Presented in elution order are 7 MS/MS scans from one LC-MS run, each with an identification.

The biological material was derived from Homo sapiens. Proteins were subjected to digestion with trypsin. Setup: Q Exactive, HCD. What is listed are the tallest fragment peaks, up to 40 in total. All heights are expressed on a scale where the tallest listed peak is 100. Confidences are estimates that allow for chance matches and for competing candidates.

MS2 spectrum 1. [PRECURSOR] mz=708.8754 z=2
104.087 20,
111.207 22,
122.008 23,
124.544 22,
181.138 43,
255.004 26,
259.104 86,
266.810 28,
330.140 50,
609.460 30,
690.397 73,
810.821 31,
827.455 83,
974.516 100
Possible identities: {"SGNALFHASTLHR(+6)": 0.99}
Stretches of unproven order: S1-N3, A8-H12
Fragment ions: {"181.138": "y1+", "259.104": "b3+", "330.140": "b4+", "690.397": "y6+", "827.455": "y7+", "974.516": "y8+"}

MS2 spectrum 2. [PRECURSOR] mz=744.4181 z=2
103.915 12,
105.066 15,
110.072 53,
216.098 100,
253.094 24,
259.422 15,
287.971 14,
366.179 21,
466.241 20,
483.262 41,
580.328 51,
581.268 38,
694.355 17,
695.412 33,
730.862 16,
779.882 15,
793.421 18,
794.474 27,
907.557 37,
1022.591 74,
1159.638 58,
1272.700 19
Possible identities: {"SQIHDIVLVGGSTR(+6)": 0.99}
Stretches of unproven order: S1-Q2, L8-V9, G10-R14
Fragment ions: {"110.072": "imm(H)", "216.098": "b2+", "253.094": "int HD", "366.179": "int IHD", "466.241": "b4+", "483.262": "y5+", "580.328": "y11++", "581.268": "b5+", "694.355": "b6+", "695.412": "y7+", "793.421": "b7+", "794.474": "y8+", "907.557": "y9+", "1022.591": "y10+", "1159.638": "y11+"}

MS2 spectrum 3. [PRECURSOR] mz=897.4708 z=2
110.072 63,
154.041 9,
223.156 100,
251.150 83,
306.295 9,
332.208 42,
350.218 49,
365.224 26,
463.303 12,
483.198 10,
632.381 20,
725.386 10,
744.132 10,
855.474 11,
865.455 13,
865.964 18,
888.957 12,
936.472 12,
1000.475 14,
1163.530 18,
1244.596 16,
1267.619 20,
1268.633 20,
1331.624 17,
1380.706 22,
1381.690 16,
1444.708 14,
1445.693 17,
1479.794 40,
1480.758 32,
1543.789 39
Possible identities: {"HIVLSGGSTM(ox)YPGLPSR(+6)": 0.90}
Stretches of unproven order: H1-I2, G6-Y11, P12-L14, P15-R17
Fragment ions: {"110.072": "imm(H)", "223.156": "a2+", "251.150": "b2+", "332.208": "b3-H2O+", "350.218": "b3+", "365.224": "y3+", "463.303": "b4+", "632.381": "y6+", "888.957": "prec-NH3++", "1244.596": "y12+", "1331.624": "y13+", "1444.708": "y14+", "1479.794": "y15-CH4SO+", "1543.789": "y15+"}

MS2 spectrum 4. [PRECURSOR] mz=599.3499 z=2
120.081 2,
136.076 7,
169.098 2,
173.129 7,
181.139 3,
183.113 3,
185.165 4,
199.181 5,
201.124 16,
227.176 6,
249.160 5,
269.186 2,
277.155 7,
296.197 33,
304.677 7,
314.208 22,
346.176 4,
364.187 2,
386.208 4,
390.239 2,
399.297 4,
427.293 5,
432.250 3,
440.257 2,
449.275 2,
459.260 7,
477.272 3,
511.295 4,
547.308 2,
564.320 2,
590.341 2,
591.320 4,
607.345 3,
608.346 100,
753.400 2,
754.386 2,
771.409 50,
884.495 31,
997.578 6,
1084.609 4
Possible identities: {"LSILYPATTGR(+6)": 0.99}
Stretches of unproven order: T8-G10
Fragment ions: {"136.076": "imm(Y)", "169.098": "int PA", "173.129": "a2+", "181.139": "y1+", "183.113": "b2-H2O+", "199.181": "int IL-CO", "201.124": "b2+", "227.176": "int IL", "249.160": "int LY-CO", "277.155": "int LY", "296.197": "b3-H2O+", "304.677": "y6++", "314.208": "b3+", "386.208": "y7++", "390.239": "int ILY", "399.297": "a4+", "427.293": "b4+", "440.257": "y4+", "477.272": "int SILY", "511.295": "y5+", "590.341": "prec-H2O++", "591.320": "y6-NH3+", "608.346": "y6+", "753.400": "y7-H2O+", "754.386": "y7-NH3+", "771.409": "y7+", "884.495": "y8+", "997.578": "y9+", "1084.609": "y10+"}

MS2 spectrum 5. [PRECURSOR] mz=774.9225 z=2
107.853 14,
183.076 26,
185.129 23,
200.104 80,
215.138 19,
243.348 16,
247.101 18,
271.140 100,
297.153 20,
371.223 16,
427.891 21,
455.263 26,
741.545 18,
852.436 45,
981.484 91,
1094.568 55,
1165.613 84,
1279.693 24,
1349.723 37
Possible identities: {"AQALAIETEAELQR(+6)": 0.90}
Stretches of unproven order: A1-Q2, T8-R14
Fragment ions: {"183.076": "b2-NH3+", "185.129": "int AL", "200.104": "b2+", "271.140": "b3+", "455.263": "b5+", "852.436": "y7+", "981.484": "y8+", "1094.568": "y9+", "1165.613": "y10+", "1349.723": "y12+"}

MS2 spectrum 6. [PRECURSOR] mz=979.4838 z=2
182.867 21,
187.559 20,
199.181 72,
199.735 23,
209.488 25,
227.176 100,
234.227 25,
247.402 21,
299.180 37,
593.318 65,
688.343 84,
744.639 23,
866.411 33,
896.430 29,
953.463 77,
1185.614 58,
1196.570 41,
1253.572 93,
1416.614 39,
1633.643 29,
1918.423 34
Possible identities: {"IIVDTYGGWGAHGGGAFSGK(+8)": 0.90}
Stretches of unproven order: V3-Y6, G8-W9, A11-H12, G13-F17, S18-K20
Fragment ions: {"199.181": "a2+", "227.176": "b2+", "299.180": "y3+", "688.343": "y8+", "866.411": "y18++", "896.430": "y10+", "953.463": "y11+", "1196.570": "y13+", "1253.572": "y14+"}

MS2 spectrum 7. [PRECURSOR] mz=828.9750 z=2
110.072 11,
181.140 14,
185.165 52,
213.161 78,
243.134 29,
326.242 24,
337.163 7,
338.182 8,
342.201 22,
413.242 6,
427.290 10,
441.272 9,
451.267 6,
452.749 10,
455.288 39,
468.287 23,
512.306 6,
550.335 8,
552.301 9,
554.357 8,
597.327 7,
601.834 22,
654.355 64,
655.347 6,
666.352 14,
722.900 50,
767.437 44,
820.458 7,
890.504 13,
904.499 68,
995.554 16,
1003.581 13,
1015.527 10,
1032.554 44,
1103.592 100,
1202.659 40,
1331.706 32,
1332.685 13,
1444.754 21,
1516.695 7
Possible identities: {"LVLEVAQHLGESTVR(+6)": 0.99}
Stretches of unproven order: L1-V2, S12-V14
Fragment ions: {"110.072": "imm(H)", "181.140": "y1+", "185.165": "a2+", "213.161": "b2+", "243.134": "int LE", "326.242": "b3+", "337.163": "int AQH", "342.201": "int VLE", "413.242": "int LEVA", "427.290": "a4+", "441.272": "int VLEV", "451.267": "y4-NH3+", "452.749": "y8++", "455.288": "b4+", "468.287": "y4+", "552.301": "y10++", "554.357": "b5+", "597.327": "y5+", "601.834": "y11++", "654.355": "y6+", "666.352": "y12++", "722.900": "y13++", "767.437": "y7+", "820.458": "prec-NH3++", "890.504": "b8+", "904.499": "y8+", "1003.581": "b9+", "1015.527": "y9-NH3+", "1032.554": "y9+", "1103.592": "y10+", "1202.659": "y11+", "1331.706": "y12+"}